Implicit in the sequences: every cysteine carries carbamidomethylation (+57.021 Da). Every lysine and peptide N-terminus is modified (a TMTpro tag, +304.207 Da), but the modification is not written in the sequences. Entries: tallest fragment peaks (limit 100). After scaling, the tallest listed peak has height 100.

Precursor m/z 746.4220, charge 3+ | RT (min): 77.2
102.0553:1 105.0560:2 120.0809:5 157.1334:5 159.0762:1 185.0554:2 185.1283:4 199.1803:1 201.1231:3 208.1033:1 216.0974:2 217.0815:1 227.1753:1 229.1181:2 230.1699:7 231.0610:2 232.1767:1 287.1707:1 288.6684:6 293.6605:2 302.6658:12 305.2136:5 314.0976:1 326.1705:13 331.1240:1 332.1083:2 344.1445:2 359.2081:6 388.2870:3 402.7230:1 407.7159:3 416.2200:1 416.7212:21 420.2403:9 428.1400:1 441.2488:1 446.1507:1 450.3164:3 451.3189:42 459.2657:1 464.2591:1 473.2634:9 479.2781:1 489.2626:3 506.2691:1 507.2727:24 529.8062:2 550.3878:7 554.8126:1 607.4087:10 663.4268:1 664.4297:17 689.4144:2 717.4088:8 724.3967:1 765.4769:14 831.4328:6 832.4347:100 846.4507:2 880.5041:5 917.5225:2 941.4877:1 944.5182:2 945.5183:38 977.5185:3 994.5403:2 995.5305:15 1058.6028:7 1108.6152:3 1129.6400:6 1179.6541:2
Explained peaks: y1 +K at 451.3189, y2 +V at 550.3878, y3 +G at 607.4087, y4 +G at 664.4297, y5 +T at 765.4769, y6 +D at 880.5041, y7 +N(deam) at 995.5305, y8 +I at 1108.6152, y8^2 at 554.8126, y9 +A at 1179.6541, b1 +D at 420.2403, b2 +S at 507.2727, b4 +PL at 717.4088, b5 +D at 832.4347, b6 +I at 945.5183, b7 +I at 1058.6028, b8 +A at 1129.6400, y7-H2O at 977.5185, b2-H2O at 489.2626, a2 at 479.2781, a4 at 689.4144, a6 at 917.5225, int. IA-CO at 157.1334, int. TG at 159.0762, int. IA at 185.1283, int. II-CO at 199.1803, int. LD-CO at 201.1231, int. TGG at 216.0974, int. DT at 217.0815, int. II at 227.1753, int. LD at 229.1181, int. N(deam)D at 231.0610, int. N(deam)DT-H2O at 314.0976, int. PLD at 326.1705, int. DTGG at 331.1240, int. N(deam)DT at 332.1083, int. IN(deam)D at 344.1445, cleaved tag at 305.2136
Shortlist:
1. DSPLDIIAIN(deam)DTGGVK	very high
Chemical formula: C86[13C]14H167N19[15N]4O33
Error: -0.3 ppm
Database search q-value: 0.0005
Precursor neutral mass: 2236.244 Da

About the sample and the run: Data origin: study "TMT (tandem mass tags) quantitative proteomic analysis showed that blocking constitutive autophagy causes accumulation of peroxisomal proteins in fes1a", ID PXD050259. Source species: Arabidopsis thaliana. Conditions of this sample: material: seedlings; medium: MS solid medium. Protease: trypsin. Spectra were acquired by HCD fragmentation; the instrument was Q Exactive HF.